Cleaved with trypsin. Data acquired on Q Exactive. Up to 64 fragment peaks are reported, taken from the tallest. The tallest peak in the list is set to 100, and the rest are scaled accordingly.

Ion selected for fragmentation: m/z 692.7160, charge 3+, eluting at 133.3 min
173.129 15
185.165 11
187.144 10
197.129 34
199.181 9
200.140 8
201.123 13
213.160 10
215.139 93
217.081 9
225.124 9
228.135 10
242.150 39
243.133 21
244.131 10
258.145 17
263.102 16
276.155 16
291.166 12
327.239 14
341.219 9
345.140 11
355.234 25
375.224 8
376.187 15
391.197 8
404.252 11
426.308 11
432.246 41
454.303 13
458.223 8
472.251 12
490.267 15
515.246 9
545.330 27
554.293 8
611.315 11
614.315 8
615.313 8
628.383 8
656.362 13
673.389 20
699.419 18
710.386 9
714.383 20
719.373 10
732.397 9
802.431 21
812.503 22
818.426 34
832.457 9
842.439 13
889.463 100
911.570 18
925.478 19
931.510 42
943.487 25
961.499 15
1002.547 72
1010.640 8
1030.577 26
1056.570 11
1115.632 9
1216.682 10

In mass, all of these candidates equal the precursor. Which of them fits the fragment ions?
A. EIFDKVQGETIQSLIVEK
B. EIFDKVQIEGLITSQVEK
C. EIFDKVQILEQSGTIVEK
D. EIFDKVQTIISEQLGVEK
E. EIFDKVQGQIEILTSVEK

D; EIFDKVQTIISEQLGVEK.

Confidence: 99%
Peak identities: 889.46 y8, 215.14 a2, 1002.55 y9, 432.25 y4, 242.15 int(QL), 545.33 y5, 943.49 b8-H2O, 243.13 b2, 802.43 y7, 714.38 b6-H2O, 673.39 y6, 258.15 y2-H2O, 263.10 int(FD), 276.16 y2, 961.50 b8, 376.19 int(IFD), 490.27 int(FDKV), 173.13 int(IS-CO), 201.12 int(IS), 656.36 y6-NH3, 842.44 b7-H2O, 472.25 b8-H2O++, 345.14 int(SEQ), 1056.57 b9-H2O, 228.14 int(VQ), 244.13 int(DK), 1216.68 y11, 1115.63 y10, 217.08 int(SE), 732.40 b6, 225.12 b2-H2O, 375.22 y3, 391.20 int(FDK), 200.14 int(VQ-CO), 615.31 b5-H2O, 458.22 int(ISEQ)